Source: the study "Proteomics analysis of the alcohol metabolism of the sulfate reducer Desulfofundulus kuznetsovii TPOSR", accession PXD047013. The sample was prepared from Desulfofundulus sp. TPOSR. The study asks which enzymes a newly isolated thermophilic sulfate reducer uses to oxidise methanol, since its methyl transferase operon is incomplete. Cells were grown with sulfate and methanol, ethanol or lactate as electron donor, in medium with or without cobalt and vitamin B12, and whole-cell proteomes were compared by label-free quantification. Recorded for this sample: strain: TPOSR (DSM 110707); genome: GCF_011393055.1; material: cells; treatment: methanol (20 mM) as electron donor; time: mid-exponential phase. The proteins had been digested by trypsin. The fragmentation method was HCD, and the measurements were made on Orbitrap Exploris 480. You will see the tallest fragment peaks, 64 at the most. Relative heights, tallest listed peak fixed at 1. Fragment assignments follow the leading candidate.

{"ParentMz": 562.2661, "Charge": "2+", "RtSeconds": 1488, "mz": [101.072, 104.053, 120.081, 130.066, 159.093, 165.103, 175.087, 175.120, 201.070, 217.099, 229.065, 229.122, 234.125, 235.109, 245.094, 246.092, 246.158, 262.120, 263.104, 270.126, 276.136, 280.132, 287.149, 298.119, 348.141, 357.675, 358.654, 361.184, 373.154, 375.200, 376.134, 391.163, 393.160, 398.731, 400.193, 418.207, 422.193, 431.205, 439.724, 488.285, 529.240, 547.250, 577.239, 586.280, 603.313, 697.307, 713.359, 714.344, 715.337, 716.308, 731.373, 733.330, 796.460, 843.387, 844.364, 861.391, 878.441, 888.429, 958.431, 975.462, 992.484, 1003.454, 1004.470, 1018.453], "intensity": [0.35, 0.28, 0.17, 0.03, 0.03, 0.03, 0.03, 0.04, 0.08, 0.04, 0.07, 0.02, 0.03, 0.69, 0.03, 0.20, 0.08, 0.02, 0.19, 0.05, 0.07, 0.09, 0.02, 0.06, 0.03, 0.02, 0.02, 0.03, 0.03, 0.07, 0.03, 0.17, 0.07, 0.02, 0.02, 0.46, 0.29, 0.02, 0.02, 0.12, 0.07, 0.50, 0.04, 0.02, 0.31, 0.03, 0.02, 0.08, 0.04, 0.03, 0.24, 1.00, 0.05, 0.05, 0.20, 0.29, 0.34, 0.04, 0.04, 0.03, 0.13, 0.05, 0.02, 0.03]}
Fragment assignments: 175.12 = y1 +R, 246.16 = y2 +A, 375.20 = y3 +E, 488.29 = y4 +I, 603.31 = y5 +D, 731.37 = y6 +Q, 878.44 = y7 +F, 439.72 = y7++, 992.48 = y8 +N, 246.09 = b2 +MN, 393.16 = b3 +F, 713.36 = y6-H2O, 714.34 = y6-NH3, 357.68 = y6-NH3++, 975.46 = y8-NH3, 229.07 = b2-NH3, 376.13 = b3-NH3, 391.16 = internal FQD, 101.07 = Imm-Q, 104.05 = Imm-M, 120.08 = Imm-F
Rank 1: MNFQDIEAR
How sure: high, 99%
Modifications: none; Chemical formula: C47H74N14O16S; Calculated monoisotopic mass: 1122.5128 Da; Mass error: +4.3 ppm; Matched intensity: 37%; Bond coverage: 8 of 8; Precursor neutral mass: 1122.518 Da; Cleavage: one end was not made by the enzyme; Stretches of unproven order: none